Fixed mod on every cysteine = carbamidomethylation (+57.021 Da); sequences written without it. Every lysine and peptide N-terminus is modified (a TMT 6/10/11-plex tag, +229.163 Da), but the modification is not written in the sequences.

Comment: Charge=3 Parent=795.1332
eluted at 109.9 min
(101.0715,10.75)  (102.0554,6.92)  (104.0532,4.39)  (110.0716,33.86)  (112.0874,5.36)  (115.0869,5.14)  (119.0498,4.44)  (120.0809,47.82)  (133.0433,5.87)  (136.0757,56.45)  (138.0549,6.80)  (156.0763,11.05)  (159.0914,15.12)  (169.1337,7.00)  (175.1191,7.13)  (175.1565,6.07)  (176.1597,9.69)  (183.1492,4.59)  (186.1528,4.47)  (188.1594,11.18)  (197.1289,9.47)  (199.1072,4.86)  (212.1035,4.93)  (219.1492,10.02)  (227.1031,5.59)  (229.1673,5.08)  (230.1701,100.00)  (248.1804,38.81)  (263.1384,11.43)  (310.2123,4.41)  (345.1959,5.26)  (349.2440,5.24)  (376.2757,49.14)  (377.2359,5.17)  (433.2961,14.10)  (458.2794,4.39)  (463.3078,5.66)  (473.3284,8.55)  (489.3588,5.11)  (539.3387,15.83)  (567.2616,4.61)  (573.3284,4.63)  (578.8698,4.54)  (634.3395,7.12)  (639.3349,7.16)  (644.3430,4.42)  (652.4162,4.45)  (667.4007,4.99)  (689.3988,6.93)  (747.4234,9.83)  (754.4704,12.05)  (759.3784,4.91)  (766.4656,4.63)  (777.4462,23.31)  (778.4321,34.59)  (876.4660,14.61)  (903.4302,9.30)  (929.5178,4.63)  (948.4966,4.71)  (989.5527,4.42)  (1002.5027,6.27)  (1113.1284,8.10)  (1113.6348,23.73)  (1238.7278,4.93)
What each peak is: y(1) 376.2757, y(2) 489.3588, y(3) 652.4162, y(4) 766.4656, y(8) 1238.7278, y(10)^2+ 754.4704, b(1) 377.2359, b(3) 634.3395, b(4) 747.4234, b(5) 876.4660, b(6) 989.5527, b(7)^2+ 573.3284, a(1) 349.2440, int. PVL 310.2123, Q immonium 101.0715, E immonium 102.0554, R-NH3 immonium 112.0874, F immonium 120.0809, Y immonium 136.0757, whole tag 230.1701
Suggested sequence: FEQLELRPVLYNYLK (99%)
Modified residues: only the fixed ones
Share of listed intensity explained: 46%
Cleavages seen: 10 of 14
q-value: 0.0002
Measured neutral mass: 2382.378 Da
Residues the ladder does not order: E2-Q3, P8-Y11

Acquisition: The sample originates from Canis lupus familiaris. Conditions of this sample: material: blood plasma. The proteins had been digested by trypsin. The mass spectrometer was Q Exactive Plus.